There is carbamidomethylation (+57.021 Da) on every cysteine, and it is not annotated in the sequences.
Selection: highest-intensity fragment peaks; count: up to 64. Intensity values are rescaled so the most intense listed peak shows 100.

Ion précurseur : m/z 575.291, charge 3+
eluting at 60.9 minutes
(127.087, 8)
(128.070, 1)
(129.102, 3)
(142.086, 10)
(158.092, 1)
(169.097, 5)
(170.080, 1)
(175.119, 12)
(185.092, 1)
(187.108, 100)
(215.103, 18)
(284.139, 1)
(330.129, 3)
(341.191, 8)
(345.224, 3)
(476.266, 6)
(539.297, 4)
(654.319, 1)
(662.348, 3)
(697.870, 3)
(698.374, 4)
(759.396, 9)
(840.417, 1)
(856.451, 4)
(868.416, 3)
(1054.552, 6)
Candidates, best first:
  DVDPSRPTPPWMVAR 99%
Modified residues: none | Matched intensity: 86% | Precursor neutral mass: 1722.851 Da | Order not shown by the fragments: D1-V2, P4-R6, P7-T8, V13-A14
Peaks accounted for:
* 175.119 = y1+
* 345.224 = y3+
* 476.266 = y4+
* 662.348 = y5+
* 759.396 = y6+
* 856.451 = y7+
* 1054.552 = y9+
* 697.870 = y12++
* 215.103 = b2+
* 330.129 = b3+
* 868.416 = b8+
* 158.092 = y1-NH3+
* 187.108 = a2+
* 840.417 = a8+
* 185.092 = int PS
* 284.139 = int PW
* 341.191 = int PSR
* 539.297 = int PSRPT
* 698.374 = y12++ 13C

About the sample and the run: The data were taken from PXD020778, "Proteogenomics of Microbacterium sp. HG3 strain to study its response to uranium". Source species: Microbacterium sp. Experimental condition: strain: HG3. Digestion enzyme: trypsin. Acquisition instrument: Q Exactive HF.